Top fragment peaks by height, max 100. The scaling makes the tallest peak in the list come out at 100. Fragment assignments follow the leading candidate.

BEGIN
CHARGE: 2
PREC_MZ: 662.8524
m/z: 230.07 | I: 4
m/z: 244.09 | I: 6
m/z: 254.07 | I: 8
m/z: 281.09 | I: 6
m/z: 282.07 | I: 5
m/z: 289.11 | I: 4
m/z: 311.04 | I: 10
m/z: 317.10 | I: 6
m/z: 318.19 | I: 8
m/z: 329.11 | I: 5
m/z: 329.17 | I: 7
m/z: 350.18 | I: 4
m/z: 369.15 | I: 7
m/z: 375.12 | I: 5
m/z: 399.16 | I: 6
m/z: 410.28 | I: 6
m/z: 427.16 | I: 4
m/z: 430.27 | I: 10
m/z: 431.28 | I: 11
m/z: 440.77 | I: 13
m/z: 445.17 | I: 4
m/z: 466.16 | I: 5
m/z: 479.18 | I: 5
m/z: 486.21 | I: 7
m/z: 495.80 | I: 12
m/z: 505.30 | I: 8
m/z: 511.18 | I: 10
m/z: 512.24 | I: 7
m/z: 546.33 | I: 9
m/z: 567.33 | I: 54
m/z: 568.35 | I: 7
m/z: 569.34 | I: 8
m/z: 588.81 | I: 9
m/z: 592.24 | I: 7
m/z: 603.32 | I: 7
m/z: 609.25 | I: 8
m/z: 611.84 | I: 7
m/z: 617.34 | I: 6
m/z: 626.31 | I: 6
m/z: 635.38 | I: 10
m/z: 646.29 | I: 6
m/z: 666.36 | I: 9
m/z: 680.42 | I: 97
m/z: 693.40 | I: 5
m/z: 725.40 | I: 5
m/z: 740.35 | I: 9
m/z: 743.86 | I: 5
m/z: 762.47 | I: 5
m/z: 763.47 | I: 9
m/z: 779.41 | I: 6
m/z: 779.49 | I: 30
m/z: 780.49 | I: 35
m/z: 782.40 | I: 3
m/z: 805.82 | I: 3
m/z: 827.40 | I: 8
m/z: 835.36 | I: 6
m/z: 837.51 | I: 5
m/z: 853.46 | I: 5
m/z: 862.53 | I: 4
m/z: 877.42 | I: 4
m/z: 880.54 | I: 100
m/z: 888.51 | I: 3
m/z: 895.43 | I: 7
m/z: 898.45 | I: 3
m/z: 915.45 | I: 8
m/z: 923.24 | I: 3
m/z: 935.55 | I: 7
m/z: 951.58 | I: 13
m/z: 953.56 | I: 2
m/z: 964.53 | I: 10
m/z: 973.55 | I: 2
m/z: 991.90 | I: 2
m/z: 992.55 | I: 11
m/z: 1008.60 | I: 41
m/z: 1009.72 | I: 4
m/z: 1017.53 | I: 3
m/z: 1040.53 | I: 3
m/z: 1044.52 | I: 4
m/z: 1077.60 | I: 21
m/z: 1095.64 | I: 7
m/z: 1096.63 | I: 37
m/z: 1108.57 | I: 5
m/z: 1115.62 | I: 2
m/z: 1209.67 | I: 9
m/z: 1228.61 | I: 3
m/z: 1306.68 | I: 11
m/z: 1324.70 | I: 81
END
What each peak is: 430.27 (y4), 567.33 (y5), 680.42 (y6), 779.49 (y7), 880.54 (y8), 440.77 (y8++), 951.58 (y9), 1008.60 (y10), 1095.64 (y11), 1209.67 (y12), 230.07 (b2), 317.10 (b3), 445.17 (b5), 895.43 (b9), 762.47 (y7-NH3), 862.53 (y8-H2O), 495.80 (y10-H2O++), 1077.60 (y11-H2O), 427.16 (b5-H2O), 740.35 (b8-H2O), 877.42 (b9-H2O), 289.11 (a3), 1324.70 (precursor)
Peptide call: DNSGATVLHLAAR, 99%
Modified residues: none | Calculated monoisotopic mass: 1323.6895 Da | Precursor mass error: +0.6 ppm | Cleavages seen: 9 of 12 | Protein: Espin (Espn, Q9ET47) | Protein's organism: Mus musculus

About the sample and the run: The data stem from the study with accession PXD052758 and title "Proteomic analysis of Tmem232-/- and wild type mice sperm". Biological source: Mus musculus. The sample: material: sperm from caudal epididymis; time: 8 weeks old; multiplexed genotypes: Tmem232 knockout and wild type. The sample was digested using trypsin. MS instrument: timsTOF Pro. Where isotope peaks gave a fragment's charge, it was converted to its singly charged m/z.